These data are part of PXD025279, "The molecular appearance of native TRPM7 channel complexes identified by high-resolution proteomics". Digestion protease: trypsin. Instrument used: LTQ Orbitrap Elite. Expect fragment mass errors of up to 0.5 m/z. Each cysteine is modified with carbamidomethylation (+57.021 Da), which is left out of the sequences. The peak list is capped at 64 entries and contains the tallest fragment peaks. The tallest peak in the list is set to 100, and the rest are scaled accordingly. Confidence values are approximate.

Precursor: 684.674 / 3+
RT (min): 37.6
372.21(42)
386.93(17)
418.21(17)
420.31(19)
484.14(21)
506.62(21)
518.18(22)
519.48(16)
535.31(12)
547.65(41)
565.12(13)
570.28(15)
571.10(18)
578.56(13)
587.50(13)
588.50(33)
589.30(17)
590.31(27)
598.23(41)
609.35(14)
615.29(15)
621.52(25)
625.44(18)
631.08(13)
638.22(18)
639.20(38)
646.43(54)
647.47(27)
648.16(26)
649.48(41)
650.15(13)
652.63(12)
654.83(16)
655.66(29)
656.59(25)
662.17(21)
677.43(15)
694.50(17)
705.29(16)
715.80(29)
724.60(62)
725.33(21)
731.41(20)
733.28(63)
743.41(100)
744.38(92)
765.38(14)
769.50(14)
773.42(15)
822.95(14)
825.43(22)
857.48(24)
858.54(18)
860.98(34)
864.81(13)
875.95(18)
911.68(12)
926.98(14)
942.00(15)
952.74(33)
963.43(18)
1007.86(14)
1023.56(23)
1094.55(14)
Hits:
1. IGN(+0.98)STNPGPALATNPQNAASR: 80%
2. none of these: 20%
Ion assignments: y5 (518.18), b12^2+ (547.65), b6-H2O (570.28), b13^2+ (598.23), y6 (646.43), y6 iso1 (647.47), b14^2+ or y13^2+ (655.66), b8-NH3 or y7-H2O (725.33), y15^2+ (733.28), y7 (743.41), y8 (857.48), b11 (1023.56), b12 (1094.55)